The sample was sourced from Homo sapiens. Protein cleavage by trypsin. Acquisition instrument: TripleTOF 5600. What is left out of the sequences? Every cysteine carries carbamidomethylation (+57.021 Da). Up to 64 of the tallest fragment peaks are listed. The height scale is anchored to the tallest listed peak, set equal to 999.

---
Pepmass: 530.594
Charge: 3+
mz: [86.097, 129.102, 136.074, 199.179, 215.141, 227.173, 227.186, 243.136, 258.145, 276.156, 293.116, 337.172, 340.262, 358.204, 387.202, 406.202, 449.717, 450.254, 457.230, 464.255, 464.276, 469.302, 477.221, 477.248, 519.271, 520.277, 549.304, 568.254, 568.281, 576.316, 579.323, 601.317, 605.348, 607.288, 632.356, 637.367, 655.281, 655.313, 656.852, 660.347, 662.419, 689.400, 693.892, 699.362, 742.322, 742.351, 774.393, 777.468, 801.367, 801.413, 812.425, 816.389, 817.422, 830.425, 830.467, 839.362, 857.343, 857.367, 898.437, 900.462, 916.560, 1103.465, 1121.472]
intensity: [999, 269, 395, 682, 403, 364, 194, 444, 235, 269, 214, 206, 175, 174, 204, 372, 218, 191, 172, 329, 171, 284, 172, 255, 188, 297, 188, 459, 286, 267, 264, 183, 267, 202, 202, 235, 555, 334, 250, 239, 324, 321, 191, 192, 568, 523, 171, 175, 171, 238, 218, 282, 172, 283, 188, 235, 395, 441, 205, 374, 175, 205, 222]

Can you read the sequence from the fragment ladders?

The precursor appears at m/z 530.594 with charge 3+; its neutral mass is 1588.760 Da.

y series | from C-terminus | start H2O + H+ (19.018):
y2 276.156: +257.138 = a mass that would fit E + K, or R + T
y4 568.254: +292.098 = a mass that would fit E + Y
y5 655.281: +87.027 = S
y6 742.322: +87.041 = S
y7 857.343: +115.021 = D
y9 1121.472: +264.129 = a mass that would fit T + Y
Delta mass, final y ion to intact peptide (MH+): 468.30 = a gap, left open

For the b series, read from the N-terminus and start from a proton (1.007):
b2 227.173: +226.166 = perhaps L/I + L/I
b3 340.262: +113.089 = L/I
b4 469.302: +129.040 = E
b5 632.356: +163.054 = Y

Between the cleavages of b 632.356 and y 857.343, by the precursor mass: 101.08 = T

That gives <gap 226.166>LEYTDSS<gap 292.098><gap 257.138>; these steps do not settle the rest. Mass does not tell L from I, so L stands for either.

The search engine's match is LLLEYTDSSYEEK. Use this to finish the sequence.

226.166: LL, 226.168 by calculation
292.098: YE, 292.106 by calculation
257.138: EK, 257.138 by calculation
Total: 1588.751 Da calculated, 1588.760 Da from the precursor.

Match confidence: high, 99%
Annotated peaks:
276.156: y2 +EK
568.254: y4 +YE
655.281: y5 +S
742.322: y6 +S
857.343: y7 +D
1121.472: y9 +YT
227.173: b2 +LL
340.262: b3 +L
469.302: b4 +E
632.356: b5 +Y
129.102: y1-18
258.145: y2-18
1103.465: y9-18
830.425: b7-18
199.179: a2
86.097: immonium L/I
136.074: immonium Y